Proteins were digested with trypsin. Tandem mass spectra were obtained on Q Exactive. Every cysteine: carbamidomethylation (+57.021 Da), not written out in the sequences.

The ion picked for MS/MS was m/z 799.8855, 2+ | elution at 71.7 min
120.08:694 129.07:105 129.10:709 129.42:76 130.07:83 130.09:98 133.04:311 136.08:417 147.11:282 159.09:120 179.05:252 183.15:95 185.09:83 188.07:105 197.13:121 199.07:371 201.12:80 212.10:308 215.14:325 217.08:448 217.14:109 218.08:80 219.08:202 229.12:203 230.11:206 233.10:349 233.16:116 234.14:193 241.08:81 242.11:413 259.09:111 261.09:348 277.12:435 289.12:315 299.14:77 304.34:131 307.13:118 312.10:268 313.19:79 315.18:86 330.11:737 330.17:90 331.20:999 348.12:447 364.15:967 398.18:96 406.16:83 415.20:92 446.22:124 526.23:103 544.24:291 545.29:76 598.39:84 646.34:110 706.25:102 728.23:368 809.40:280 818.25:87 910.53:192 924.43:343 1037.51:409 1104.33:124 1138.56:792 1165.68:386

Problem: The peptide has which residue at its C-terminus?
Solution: That is lysine (K).

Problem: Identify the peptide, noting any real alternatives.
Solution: ESMITLDYTVDPSK (prob. 99%)

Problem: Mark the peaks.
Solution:
y1-H2O	129.10
y1-NH3	130.09
imm. Y	136.08
y1	147.11
b2-H2O	199.07
b2	217.08
y2	234.14
y3-H2O	313.19
b3-H2O	330.11
int(TLD)	330.17
y3	331.20
b3	348.12
y4	446.22
b5-H2O	544.24
y5	545.29
y6	646.34
y7	809.40
y8	924.43
y9	1037.51
y10	1138.56

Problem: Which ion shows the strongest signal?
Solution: The ion at m/z 331.20 is y3, corresponding to the last 3 residues (PSK), charge 1+.

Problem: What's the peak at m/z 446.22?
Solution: m/z 446.22 represents y4, namely the last 4 residues (DPSK), charge 1+.